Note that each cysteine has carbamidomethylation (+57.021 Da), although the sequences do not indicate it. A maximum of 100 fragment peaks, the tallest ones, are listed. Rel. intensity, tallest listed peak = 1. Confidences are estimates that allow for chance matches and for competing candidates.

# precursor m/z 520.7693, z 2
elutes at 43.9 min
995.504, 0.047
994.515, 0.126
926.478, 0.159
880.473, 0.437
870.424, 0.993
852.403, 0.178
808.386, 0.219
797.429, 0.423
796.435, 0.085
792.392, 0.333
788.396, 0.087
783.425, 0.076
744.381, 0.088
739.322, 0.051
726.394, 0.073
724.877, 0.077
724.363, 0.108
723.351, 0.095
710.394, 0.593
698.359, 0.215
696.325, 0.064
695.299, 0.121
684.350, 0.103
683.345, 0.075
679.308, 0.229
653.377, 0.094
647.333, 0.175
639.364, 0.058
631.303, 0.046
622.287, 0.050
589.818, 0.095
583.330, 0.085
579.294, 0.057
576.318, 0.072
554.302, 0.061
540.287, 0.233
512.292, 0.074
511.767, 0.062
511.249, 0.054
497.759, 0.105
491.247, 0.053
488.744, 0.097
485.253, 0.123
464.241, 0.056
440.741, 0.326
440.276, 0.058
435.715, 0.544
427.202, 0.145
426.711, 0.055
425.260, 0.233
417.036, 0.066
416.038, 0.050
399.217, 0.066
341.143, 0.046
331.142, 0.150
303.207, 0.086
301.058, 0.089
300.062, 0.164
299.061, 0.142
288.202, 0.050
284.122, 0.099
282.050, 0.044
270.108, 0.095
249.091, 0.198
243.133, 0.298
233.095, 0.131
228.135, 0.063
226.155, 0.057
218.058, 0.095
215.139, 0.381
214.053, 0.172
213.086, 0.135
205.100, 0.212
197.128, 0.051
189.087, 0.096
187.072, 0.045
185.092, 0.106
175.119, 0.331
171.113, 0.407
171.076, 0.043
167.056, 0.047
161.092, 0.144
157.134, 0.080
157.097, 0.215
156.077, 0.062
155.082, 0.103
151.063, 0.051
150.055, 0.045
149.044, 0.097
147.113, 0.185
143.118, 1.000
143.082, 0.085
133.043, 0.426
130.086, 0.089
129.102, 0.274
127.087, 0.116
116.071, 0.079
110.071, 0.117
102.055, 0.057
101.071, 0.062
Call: AVCGIDHIR (prob. 99%)
Calculated monoisotopic mass: 1039.5233 Da
Explained intensity: 37%
Bonds covered: 8 of 8
Fragment ions: a2 = 143.118; y7 = 870.424; y6 = 710.394; y7++ = 435.715; imm C(cam) = 133.043; b2 = 171.113; y1 = 175.119; y4 = 540.287; y3 = 425.260; y7-H2O = 852.403; b3 = 331.142; y7-NH3++ = 427.202; y8++ = 485.253; imm H = 110.071; y5 = 653.377; precursor-H2O++ = 511.767; y7-H2O++ = 426.711; y2 = 288.202
Probably co-isolated: TM[+15.9949]LGMSQEK (2+), giving y1 = 147.113; b2 = 249.091; y4 = 491.247; y5 = 622.287; y6 = 679.308; y7 = 792.392

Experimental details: Cleavage enzyme: trypsin. Instrument: Orbitrap Exploris 480, HCD.